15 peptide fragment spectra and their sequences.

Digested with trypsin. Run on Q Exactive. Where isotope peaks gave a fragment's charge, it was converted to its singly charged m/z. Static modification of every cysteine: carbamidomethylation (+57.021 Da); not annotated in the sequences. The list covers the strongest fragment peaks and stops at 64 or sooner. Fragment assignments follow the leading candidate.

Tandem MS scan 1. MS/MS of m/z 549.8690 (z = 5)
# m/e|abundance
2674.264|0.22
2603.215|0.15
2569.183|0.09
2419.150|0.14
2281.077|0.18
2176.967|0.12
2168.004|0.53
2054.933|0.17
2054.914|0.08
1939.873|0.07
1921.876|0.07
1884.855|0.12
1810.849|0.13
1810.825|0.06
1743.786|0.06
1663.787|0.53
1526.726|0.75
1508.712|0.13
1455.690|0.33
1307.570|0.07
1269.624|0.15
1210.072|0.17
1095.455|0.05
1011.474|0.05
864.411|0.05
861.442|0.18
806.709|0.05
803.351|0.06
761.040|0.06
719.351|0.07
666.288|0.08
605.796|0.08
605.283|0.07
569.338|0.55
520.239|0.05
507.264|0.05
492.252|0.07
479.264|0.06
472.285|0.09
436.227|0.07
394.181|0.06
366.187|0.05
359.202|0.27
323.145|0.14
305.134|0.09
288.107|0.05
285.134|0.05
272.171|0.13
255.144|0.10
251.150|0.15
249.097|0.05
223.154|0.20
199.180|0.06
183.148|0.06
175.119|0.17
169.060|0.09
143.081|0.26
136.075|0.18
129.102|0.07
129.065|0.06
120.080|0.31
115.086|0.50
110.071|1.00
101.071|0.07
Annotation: immonium H (110.071); y13+ (1526.726); y5+ (569.338); y18+ (2168.004); y14+ (1663.787); a2+ (115.086); y12+ (1455.690); immonium F (120.080); y3+ (359.202); b2+ (143.081); y23+ (2674.264); int(HI-CO) (223.154); y19+ (2281.077); y7+ (861.442); immonium Y (136.075); y1+ (175.119); y17+ (2054.933); int(HI) (251.150); y22+ (2603.215); y10+ (1269.624); int(GQH) (323.145); y2+ (272.171); y13-H2O+ (1508.712); y15+ (1810.849); b17+ (1884.855); b19+ (2176.967); y2-NH3+ (255.144); y4+ (472.285); immonium Q (101.071); int(GQHI) (436.227); y16-H2O+ (1921.876); y19+++ (761.040); int(AG) (129.065); int(AGQH) (394.181); int(FH) (285.134)
Candidate: AAGQHIIDEFHAADRHDYEPLSPR
Probability: 99%
Close rivals: n/a

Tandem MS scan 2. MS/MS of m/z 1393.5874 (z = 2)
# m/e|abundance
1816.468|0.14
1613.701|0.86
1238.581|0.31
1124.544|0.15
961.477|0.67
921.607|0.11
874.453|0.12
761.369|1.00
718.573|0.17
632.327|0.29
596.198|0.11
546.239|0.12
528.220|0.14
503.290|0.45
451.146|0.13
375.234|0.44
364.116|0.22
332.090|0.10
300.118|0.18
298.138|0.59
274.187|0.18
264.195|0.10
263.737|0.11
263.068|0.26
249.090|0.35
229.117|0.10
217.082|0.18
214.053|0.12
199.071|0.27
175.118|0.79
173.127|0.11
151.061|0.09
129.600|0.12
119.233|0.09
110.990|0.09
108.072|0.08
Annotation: y6+ (761.369); y13+ (1613.701); y1+ (175.118); y8+ (961.477); b3-H2O+ (298.138); y4+ (503.290); y3+ (375.234); int(TM(+15.99)) (249.090); y10+ (1238.581); y5+ (632.327); b2-H2O+ (199.071); int(M(+15.99)D) (263.068); int(TM(+15.99)D) (364.116); b2+ (217.082); y2+ (274.187); y9+ (1124.544); b5-H2O+ (528.220); int(TM(+15.99)DS) (451.146); y7+ (874.453); b5+ (546.239); int(VE) (229.117)
Candidate: DTVETM(+15.99)DSYDPDYNYSIEEQTVR
Probability: 99%
Close rivals: n/a

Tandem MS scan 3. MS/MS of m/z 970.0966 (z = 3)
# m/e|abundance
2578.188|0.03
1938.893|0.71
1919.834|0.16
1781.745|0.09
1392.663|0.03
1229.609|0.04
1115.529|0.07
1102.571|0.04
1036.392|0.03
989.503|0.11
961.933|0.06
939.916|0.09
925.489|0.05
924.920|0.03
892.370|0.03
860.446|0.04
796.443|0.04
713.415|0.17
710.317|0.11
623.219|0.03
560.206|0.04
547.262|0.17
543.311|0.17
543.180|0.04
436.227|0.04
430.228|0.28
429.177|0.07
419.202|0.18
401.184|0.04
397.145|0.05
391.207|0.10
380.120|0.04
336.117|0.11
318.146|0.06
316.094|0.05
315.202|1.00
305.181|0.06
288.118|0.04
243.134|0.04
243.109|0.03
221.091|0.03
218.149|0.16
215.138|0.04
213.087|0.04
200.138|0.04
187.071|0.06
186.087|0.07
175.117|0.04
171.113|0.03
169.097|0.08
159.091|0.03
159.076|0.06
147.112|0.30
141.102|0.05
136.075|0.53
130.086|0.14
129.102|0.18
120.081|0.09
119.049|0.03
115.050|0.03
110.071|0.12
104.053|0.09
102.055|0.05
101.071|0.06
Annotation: y3+ (315.202); immonium Y (136.075); y1+ (147.112); y4+ (430.228); y1-H2O+ (129.102); y5+ (543.311); y7+ (713.415); y2+ (218.149); y1-NH3+ (130.086); y9+ (989.503); int(YGD) (336.117); immonium M (104.053); int(PA) (169.097); int(GQ) (186.087); immonium Q (101.071); int(TG) (159.076); int(GE) (187.071); int(M(+15.99)GI) (318.146); immonium E (102.055); b5-NH3+ (397.145); int(PA-CO) (141.102); y8+ (860.446); b6-NH3+ (560.206); int(LE-CO) (215.138); y10+ (1102.571); int(DP) (213.087); int(TGE) (288.118); int(LE) (243.134); y2-H2O+ (200.138); b3+ (243.109); int(YG) (221.091); int(GI) (171.113); b2+ (115.050)
Candidate: GGQGNYGYNAATGEYGDMLEM(+15.99)GILDPAK
Probability: 90%
Close rivals: n/a

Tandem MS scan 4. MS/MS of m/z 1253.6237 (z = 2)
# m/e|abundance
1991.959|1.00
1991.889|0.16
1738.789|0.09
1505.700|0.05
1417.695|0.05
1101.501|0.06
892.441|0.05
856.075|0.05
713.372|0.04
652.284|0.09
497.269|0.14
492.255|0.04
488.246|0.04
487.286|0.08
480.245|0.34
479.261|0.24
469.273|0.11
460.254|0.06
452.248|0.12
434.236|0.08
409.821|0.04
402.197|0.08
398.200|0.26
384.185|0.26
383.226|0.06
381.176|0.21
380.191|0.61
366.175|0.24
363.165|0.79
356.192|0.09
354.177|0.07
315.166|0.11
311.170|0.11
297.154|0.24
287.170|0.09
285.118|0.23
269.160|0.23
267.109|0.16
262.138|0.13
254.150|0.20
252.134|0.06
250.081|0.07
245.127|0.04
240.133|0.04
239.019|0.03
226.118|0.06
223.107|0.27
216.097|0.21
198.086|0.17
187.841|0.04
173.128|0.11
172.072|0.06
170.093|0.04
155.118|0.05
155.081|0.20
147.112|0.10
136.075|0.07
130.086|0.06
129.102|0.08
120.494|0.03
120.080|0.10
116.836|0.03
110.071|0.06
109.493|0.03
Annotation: y19+ (1991.959); y4+ (480.245); b5-H2O+ (384.185); b4-H2O+ (297.154); b3+ (216.097); int(PGV) (254.150); b3-H2O+ (198.086); b6-H2O+ (497.269); y2+ (262.138); b4+ (315.166); y1+ (147.112); immonium F (120.080); a4+ (287.170); y6+ (652.284); b5+ (402.197); y1-H2O+ (129.102); immonium Y (136.075); y1-NH3+ (130.086); int(AGP) (226.118); immonium H (110.071); int(PGVYA) (488.246)
Candidate: GGTVSIPGVYAGPIHGFLMGDAFDK
Probability: 90%
Close rivals: n/a

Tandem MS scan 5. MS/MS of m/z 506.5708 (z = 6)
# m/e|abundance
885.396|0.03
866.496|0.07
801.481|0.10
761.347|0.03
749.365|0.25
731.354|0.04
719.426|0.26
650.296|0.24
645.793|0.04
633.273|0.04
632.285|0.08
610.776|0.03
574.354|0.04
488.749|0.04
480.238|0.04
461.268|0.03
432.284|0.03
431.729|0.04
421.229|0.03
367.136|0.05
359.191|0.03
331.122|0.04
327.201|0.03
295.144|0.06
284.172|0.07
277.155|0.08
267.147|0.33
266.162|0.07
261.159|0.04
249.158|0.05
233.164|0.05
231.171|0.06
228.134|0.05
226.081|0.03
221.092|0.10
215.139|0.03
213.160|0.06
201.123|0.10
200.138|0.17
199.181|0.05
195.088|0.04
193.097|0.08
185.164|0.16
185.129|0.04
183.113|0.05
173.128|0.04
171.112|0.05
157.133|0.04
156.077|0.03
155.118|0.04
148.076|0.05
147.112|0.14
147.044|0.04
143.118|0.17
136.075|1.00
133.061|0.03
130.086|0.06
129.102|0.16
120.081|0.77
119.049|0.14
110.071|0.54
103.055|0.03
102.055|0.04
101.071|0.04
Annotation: immonium Y (136.075); immonium F (120.081); immonium H (110.071); y2-NH3+ (267.147); y6+ (749.365); y5+ (650.296); int(GI-CO) (143.118); int(NL-CO) (200.138); y1-H2O+ (129.102); int(LV-CO) (185.164); y1+ (147.112); b2+ (221.092); y5-H2O+ (632.285); a2+ (193.097); y2+ (284.172); y2-H2O+ (266.162); y1-NH3+ (130.086); int(LV) (213.160); int(GI) (171.112); int(DNH) (367.136); int(NL) (228.134); y6-H2O+ (731.354); immonium E (102.055); y8-NH3++ (480.238); y7++ (431.729); immonium Q (101.071); int(GH) (195.088); y8++ (488.749); y5-NH3+ (633.273); int(TND) (331.122); y3+ (421.229); int(NLV) (327.201); int(TI) (215.139)
Candidate: YGIENGHMETIHAFTNDQNLVDNHHK
Probability: 90%
Close rivals: n/a

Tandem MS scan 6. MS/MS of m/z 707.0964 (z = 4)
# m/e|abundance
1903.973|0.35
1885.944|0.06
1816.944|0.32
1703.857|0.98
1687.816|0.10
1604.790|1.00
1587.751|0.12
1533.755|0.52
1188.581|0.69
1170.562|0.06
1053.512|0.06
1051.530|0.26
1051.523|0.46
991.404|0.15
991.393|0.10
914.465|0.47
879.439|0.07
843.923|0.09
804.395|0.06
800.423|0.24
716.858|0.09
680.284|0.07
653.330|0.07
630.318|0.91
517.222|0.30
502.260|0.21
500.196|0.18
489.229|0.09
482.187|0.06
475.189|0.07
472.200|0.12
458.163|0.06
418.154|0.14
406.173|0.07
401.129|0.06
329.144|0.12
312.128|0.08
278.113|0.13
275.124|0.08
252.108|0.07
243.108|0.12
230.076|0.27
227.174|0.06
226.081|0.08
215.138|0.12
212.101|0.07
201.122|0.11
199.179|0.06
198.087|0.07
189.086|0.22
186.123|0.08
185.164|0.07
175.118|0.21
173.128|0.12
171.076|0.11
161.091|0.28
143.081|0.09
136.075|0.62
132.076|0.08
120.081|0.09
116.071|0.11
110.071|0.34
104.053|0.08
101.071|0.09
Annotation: y14+ (1604.790); y15+ (1703.857); y5+ (630.318); y10+ (1188.581); immonium Y (136.075); y13+ (1533.755); y8+ (914.465); y17+ (1903.973); immonium H (110.071); y16+ (1816.944); b5+ (517.222); a2+ (161.091); int(DN) (230.076); y9+ (1051.530); y7+ (800.423); b2+ (189.086); y1+ (175.118); b5-NH3+ (500.196); b9-H2O+ (991.404); b4+ (418.154); int(YN) (278.113); int(NQ) (243.108); int(SL-CO) (173.128); y14-NH3+ (1587.751); int(DNV) (329.144); b2-H2O+ (171.076); int(SL) (201.122); y12++ (716.858); immonium Q (101.071); a5+ (489.229); y15-NH3++ (843.923); int(HH) (275.124); immonium M (104.053); int(YNQ) (406.173); b6+ (680.284); int(HN) (252.108); y10-H2O+ (1170.562); b4-NH3+ (401.129)
Candidate: TSDNVYNQSLVATMIHHNGLPQTER
Probability: 99%
Close rivals: n/a

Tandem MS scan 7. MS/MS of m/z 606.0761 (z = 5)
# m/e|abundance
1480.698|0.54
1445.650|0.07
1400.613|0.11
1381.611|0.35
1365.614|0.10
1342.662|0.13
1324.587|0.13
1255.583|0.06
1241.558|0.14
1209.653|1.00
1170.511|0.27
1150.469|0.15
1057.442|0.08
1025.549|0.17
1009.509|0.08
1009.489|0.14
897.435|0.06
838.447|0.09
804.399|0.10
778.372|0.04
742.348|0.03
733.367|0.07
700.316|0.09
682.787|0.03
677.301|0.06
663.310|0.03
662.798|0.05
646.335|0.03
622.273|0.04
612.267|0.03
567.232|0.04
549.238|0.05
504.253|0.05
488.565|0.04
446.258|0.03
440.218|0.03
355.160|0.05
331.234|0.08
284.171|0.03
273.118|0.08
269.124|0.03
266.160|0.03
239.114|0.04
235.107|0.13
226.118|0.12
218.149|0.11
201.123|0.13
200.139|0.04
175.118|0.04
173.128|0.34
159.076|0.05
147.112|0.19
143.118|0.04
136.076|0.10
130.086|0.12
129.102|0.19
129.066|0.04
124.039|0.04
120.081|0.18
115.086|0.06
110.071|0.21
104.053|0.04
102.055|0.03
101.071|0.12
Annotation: y14+ (1480.698); b13-H2O+ (1381.611); b10+ (1170.511); immonium H (110.071); y1+ (147.112); y1-H2O+ (129.102); immonium F (120.081); b11+ (1241.558); b12-H2O+ (1324.587); y2-NH3+ (201.123); int(PQ) (226.118); y1-NH3+ (130.086); immonium Q (101.071); y2+ (218.149); y8+ (804.399); y13-H2O+ (1365.614); b13++ (700.316); y3+ (331.234); y7+ (733.367); int(PQEGHQ) (677.301); y12+ (1255.583); int(PQEGH) (549.238); int(PQE) (355.160); b12-H2O++ (662.798); int(TG) (159.076); a2+ (143.118); y2-H2O+ (200.139); int(TH) (239.114); b7+ (778.372); immonium M (104.053); y4+ (446.258); immonium E (102.055); y6+ (646.335); b11-H2O++ (612.267)
Candidate: IGMTHTHFMNATGM(+15.99)PQEGHQASAEDLAK
Probability: 90%
Close rivals: n/a

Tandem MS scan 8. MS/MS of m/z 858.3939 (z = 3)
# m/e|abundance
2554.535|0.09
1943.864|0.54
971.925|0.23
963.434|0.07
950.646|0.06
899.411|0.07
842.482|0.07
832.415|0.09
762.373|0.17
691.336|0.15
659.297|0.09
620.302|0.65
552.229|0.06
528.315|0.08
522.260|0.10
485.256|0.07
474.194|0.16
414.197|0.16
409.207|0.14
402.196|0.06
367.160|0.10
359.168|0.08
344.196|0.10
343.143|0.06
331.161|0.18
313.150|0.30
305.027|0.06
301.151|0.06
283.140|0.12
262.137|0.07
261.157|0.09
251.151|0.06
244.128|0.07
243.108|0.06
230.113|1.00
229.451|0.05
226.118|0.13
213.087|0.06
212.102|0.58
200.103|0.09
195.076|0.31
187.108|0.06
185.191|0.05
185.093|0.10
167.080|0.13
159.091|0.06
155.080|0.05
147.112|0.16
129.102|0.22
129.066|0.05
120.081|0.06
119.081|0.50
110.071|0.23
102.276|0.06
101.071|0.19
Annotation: b2+ (230.113); y5+ (620.302); b2-H2O+ (212.102); b3-H2O+ (313.150); immonium H (110.071); y18++ (971.925); y1-H2O+ (129.102); immonium Q (101.071); b3+ (331.161); y7+ (762.373); y1+ (147.112); b4-H2O+ (414.197); int(PNFD) (474.194); y6+ (691.336); y3+ (409.207); int(APN) (283.140); int(QA) (200.103); int(PNF) (359.168); y2+ (262.137); y2-H2O+ (244.128); y18-NH3++ (963.434); int(TQA) (301.151); b2-NH3+ (213.087); int(PNM) (343.143); int(TTQA) (402.196); int(NQ) (243.108); immonium F (120.081)
Candidate: TQTTQAPNMTGENQTAHAAPNFDK
Probability: 90%
Close rivals: n/a

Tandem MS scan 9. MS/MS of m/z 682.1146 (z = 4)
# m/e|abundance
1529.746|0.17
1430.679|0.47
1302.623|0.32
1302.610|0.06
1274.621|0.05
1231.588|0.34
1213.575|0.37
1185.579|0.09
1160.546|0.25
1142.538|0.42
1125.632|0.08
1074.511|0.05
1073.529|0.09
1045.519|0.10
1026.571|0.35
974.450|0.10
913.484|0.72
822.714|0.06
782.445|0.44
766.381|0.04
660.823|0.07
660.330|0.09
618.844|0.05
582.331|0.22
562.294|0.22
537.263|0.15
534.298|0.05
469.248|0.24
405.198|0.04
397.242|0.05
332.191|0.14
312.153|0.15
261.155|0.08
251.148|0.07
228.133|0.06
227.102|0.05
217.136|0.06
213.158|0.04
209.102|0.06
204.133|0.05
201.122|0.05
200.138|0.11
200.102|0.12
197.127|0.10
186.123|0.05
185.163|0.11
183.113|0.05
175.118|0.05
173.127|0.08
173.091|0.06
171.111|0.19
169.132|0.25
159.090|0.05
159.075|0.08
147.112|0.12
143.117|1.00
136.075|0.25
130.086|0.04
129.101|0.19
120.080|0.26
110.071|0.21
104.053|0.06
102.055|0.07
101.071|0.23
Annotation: a2+ (143.117); y9+ (913.484); y8+ (782.445); y10+ (1026.571); y5+ (469.248); immonium Q (101.071); y6+ (582.331); int(PVDIH) (562.294); immonium H (110.071); b2+ (171.111); y1-H2O+ (129.101); int(PVD) (312.153); y4+ (332.191); y1+ (147.112); y3+ (261.155); y11+ (1125.632); immonium E (102.055); immonium M (104.053); y2-H2O+ (186.123); y2+ (204.133); y1-NH3+ (130.086)
Candidate: GIPVDIHPEEGVSAAQVIMTVLHAGGK
Probability: 90%
Close rivals: n/a

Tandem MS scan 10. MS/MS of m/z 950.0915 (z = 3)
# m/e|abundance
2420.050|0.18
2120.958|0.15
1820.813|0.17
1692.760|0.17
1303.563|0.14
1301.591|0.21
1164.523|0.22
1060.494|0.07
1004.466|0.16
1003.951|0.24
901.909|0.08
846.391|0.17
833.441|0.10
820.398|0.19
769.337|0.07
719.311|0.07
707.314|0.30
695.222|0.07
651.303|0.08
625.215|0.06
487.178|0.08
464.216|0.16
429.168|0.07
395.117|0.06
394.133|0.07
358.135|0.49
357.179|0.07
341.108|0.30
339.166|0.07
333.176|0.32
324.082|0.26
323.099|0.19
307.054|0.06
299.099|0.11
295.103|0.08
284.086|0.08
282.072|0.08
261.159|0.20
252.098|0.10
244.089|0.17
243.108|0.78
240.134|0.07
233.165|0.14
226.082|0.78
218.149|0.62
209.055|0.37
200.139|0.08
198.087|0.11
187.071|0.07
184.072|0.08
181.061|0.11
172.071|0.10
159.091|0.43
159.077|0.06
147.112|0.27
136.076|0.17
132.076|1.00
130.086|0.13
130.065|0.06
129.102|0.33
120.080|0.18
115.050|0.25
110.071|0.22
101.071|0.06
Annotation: b2+ (243.108); b2-NH3+ (226.082); y2+ (218.149); b3+ (358.135); immonium W (159.091); y1-H2O+ (129.102); y3+ (333.176); b3-NH3+ (341.108); y6+ (707.314); y1+ (147.112); int(GG) (115.050); y17++ (1003.951); y10+ (1164.523); immonium H (110.071); y11+ (1301.591); y7+ (820.398); y16+ (1820.813); y15++ (846.391); immonium Y (136.076); y4+ (464.216); y23++ (1303.563); y1-NH3+ (130.086); int(GN) (172.071); y2-H2O+ (200.139); y16-H2O++ (901.909); y11++ (651.303); int(DA) (187.071); y18++ (1060.494); b4+ (429.168); int(DA-CO) (159.077); immonium Q (101.071)
Candidate: NQDAGNELWEGGYLHTQDIGWMDAK
Probability: 99%
Close rivals: n/a

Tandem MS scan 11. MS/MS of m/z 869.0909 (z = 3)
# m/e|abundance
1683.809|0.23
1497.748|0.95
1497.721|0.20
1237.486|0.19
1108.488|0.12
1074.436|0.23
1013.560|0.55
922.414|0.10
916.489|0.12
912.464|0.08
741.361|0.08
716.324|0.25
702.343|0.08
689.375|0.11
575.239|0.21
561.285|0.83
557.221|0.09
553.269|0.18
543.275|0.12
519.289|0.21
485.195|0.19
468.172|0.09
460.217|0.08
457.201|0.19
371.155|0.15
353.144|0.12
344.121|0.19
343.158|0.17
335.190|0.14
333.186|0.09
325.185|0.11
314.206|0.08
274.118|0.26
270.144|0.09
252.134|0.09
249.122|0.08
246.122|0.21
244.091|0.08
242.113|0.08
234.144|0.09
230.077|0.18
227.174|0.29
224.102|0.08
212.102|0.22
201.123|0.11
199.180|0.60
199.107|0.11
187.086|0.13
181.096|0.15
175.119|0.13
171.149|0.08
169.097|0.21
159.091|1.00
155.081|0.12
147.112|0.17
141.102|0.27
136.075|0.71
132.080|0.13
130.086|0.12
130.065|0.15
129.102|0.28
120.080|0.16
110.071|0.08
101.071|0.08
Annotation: immonium W (159.091); y14+ (1497.748); y5+ (561.285); immonium Y (136.075); y9+ (1013.560); y1-H2O+ (129.102); a2+ (141.102); y15+ (1683.809); int(NP) (212.102); int(PTFND) (575.239); b2+ (169.097); int(PGSEN) (485.195); int(ND) (230.077); y1+ (147.112); int(NDL) (343.158); immonium F (120.080); int(PGSE) (371.155); int(PT-H2O) (181.096); y3+ (335.190); int(PG) (155.081); y1-NH3+ (130.086); y5-H2O+ (543.275); y6+ (689.375); int(PT) (199.107); int(PNL) (325.185); b8+ (922.414); b3-H2O+ (252.134); b3+ (270.144); y2+ (234.144); int(PGS) (242.113); int(PTFN) (460.217); b7-H2O+ (741.361); int(EN) (244.091); int(TF) (249.122); int(PGS-H2O) (224.102)
Candidate: APTFNDLYWPGSENPNLKPETSK
Probability: 90%
Close rivals: n/a

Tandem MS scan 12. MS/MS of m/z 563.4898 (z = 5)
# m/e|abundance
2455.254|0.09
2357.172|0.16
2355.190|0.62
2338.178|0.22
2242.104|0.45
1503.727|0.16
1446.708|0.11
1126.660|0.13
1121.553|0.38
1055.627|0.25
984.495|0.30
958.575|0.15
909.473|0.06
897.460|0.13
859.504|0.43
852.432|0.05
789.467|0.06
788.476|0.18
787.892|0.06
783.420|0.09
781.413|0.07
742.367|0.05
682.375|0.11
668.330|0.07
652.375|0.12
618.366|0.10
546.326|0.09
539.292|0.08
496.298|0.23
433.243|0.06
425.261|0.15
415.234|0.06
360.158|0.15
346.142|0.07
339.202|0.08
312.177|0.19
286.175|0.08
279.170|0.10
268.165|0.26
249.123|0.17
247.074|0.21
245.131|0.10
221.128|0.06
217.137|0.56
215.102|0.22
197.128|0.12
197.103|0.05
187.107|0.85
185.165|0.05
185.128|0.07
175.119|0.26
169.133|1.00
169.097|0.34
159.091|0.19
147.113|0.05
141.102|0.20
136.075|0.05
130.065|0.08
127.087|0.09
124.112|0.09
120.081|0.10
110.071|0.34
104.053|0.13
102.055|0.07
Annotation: int(PV-CO) (169.133); int(DV-CO) (187.107); y21+ (2355.190); a2+ (217.137); y20+ (2242.104); y9+ (1121.553); immonium H (110.071); y8+ (984.495); y1+ (175.119); y4+ (496.298); y21-NH3+ (2338.178); int(DV) (215.102); int(MD) (247.074); y2+ (312.177); immonium W (159.091); y13+ (1503.727); b3+ (360.158); y3+ (425.261); immonium M (104.053); y7+ (897.460); int(PV) (197.128); y12+ (1446.708); y5+ (682.375); b2+ (245.131); y6+ (783.420); int(MDV) (346.142); int(AI) (185.128); immonium E (102.055); y14++ (787.892)
Candidate: IMDVLGRPIDEAGPVEHSNTWAIHR
Probability: 99%
Close rivals: n/a

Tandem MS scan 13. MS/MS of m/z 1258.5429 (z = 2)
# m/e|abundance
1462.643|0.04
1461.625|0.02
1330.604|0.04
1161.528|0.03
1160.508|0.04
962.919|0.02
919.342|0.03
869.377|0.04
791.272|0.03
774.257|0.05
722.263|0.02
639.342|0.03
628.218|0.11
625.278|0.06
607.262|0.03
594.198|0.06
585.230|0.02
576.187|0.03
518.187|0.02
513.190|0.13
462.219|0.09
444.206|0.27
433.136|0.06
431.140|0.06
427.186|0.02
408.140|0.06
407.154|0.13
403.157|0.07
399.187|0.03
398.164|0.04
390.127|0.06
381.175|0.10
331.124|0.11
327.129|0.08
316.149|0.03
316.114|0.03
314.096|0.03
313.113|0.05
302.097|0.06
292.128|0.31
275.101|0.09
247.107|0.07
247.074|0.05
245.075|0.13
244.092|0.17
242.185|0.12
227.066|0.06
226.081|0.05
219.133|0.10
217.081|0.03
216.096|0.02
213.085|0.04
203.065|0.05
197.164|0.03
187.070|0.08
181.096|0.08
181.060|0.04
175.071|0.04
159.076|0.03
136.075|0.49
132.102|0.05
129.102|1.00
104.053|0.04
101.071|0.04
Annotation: immonium Y (136.075); y4-H2O+ (444.206); int(PDNAD) (513.190); int(DYQ) (407.154); b2+ (242.185); int(QDS) (331.124); int(PDNADD) (628.218); y2+ (219.133); y4+ (462.219); int(PDN) (327.129); int(DEY-H2O) (390.127); int(DEY) (408.140); y5+ (625.278); int(MDAD) (433.136); int(DADE) (431.140); int(ADD) (302.097); int(QDS-H2O) (313.113); y1+ (132.102); immonium Q (101.071); b10+ (1160.508); int(PDNA) (398.164); b12+ (1330.604); immonium M (104.053); y5-H2O+ (607.262); y3-H2O+ (316.149); int(ADE) (316.114); b6+ (639.342)
Candidate: IKPDNADDYQGLMDADEYQDSI
Probability: 90%
Close rivals: n/a

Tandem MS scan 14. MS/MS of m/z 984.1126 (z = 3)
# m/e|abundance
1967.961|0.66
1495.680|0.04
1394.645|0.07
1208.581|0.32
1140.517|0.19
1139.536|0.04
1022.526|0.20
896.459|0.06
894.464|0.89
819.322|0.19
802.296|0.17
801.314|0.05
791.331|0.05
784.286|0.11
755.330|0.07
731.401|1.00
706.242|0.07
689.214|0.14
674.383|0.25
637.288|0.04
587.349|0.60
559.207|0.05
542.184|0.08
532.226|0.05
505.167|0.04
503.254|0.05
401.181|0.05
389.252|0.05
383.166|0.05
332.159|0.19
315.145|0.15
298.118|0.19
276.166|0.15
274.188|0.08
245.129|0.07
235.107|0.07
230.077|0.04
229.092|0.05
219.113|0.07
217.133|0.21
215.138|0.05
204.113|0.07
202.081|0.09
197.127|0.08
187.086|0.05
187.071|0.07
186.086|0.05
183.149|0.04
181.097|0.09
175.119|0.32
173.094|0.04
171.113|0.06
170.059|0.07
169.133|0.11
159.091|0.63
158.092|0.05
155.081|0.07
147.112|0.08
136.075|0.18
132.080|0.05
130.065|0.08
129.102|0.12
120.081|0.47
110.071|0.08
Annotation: y7+ (731.401); y8+ (894.464); immonium W (159.091); y5+ (587.349); immonium F (120.081); y1+ (175.119); y6+ (674.383); int(PF-CO) (217.133); y9+ (1022.526); int(PFS) (332.159); b7+ (819.322); immonium Y (136.075); b7-NH3+ (802.296); int(WQ) (315.145); y2+ (276.166); b6-NH3+ (689.214); b2+ (202.081); int(TL-H2O) (197.127); b5-NH3+ (542.184); int(PF) (245.129); y12+ (1394.645); int(GE) (187.071); b6+ (706.242); int(FA) (219.113); int(FS) (235.107); b7-CH4SO+ (755.330); y1-NH3+ (158.092); y3+ (389.252); y9-NH3++ (503.254); b7-H2O+ (801.314); b5+ (559.207); a7+ (791.331); int(TL) (215.138); int(DNQM(+15.99)) (505.167); int(DN) (230.077)
Candidate: NSDNQM(+15.99)IPFSSFATGEWQYGSPTLTR
Probability: 99%
Close rivals: n/a

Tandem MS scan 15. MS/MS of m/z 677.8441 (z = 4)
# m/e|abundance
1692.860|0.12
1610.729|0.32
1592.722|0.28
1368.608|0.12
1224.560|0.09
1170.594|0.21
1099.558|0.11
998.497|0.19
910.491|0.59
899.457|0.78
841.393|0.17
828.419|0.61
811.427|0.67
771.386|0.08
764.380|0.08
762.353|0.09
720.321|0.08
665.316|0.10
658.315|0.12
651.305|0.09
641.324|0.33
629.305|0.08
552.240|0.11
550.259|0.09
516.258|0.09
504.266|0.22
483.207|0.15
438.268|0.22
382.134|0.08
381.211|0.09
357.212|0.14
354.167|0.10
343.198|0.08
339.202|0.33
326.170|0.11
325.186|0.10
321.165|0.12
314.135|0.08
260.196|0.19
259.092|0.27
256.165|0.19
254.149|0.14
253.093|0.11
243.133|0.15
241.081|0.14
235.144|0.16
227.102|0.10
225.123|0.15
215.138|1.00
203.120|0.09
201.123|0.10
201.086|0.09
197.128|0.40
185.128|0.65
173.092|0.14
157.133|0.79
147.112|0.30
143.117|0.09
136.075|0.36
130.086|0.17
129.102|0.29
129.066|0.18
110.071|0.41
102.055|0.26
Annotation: a2+ (215.138); y7+ (811.427); y8+ (910.491); immonium H (110.071); y5+ (641.324); b15-H2O+ (1610.729); y1+ (147.112); y1-H2O+ (129.102); a1+ (102.055); y4+ (504.266); y2+ (260.196); int(VVG) (256.165); b16-H2O++ (841.393); y1-NH3+ (130.086); b2+ (243.133); b4-H2O+ (483.207); b2-H2O+ (225.123); int(SAVV) (357.212); y5++ (321.165); y16+ (1692.860); int(PEV) (326.170); b3-H2O+ (354.167); b14-H2O++ (762.353); b11-H2O+ (1224.560); int(HDE) (382.134)
Candidate: EIEEAIGHHPEVAESAVVGIHDELK
Probability: 90%
Close rivals: n/a